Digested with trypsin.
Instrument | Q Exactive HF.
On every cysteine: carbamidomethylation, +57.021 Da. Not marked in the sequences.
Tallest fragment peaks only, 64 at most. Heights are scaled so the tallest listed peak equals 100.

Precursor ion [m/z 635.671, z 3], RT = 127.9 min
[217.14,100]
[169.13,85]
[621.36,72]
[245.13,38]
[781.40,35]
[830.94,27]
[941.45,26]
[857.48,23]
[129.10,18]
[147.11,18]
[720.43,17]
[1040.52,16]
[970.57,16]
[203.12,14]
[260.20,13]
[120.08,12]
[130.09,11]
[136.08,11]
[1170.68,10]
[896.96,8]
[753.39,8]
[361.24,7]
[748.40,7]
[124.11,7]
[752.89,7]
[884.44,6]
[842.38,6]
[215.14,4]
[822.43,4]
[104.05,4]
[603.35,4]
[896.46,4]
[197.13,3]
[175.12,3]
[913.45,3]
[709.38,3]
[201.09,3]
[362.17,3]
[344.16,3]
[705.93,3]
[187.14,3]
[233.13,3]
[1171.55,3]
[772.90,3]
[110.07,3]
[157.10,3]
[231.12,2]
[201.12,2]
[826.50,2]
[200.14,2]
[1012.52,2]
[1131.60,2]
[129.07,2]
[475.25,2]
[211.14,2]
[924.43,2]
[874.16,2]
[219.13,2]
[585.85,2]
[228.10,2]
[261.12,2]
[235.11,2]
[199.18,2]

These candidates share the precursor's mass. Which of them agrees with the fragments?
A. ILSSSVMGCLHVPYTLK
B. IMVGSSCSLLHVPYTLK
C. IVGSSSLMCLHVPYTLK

B, IMVGSSCSLLHVPYTLK. The counts of b and y ions that match are 11 for A, 15 for B and 9 for C.

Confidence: 99%
Fragment matches:
* 147.11 = y1
* 260.20 = y2
* 361.24 = y3
* 621.36 = y5
* 720.43 = y6
* 857.48 = y7
* 970.57 = y8
* 1170.68 = y10
* 585.85 = y10^2
* 709.38 = y12^2
* 752.89 = y13^2
* 781.40 = y14^2
* 830.94 = y15^2
* 896.46 = y16^2
* 245.13 = b2
* 129.10 = y1-H2O
* 130.09 = y1-NH3
* 603.35 = y5-H2O
* 822.43 = y15-NH3^2
* 217.14 = a2
* 157.10 = int(VG)
* 169.13 = int(VP-CO)
* 187.14 = int(TL-CO)
* 197.13 = int(VP)
* 201.12 = int(SL)
* 203.12 = int(MV-CO)
* 215.14 = int(TL)
* 231.12 = int(MV)
* 233.13 = int(PY-CO)
* 261.12 = int(PY)
* 344.16 = int(PYT-H2O)
* 362.17 = int(PYT)
* 475.25 = int(PYTL)
* 104.05 = imm. M
* 110.07 = imm. H
* 136.08 = imm. Y
* 753.39 = y13^2+i
* 896.96 = y16^2+i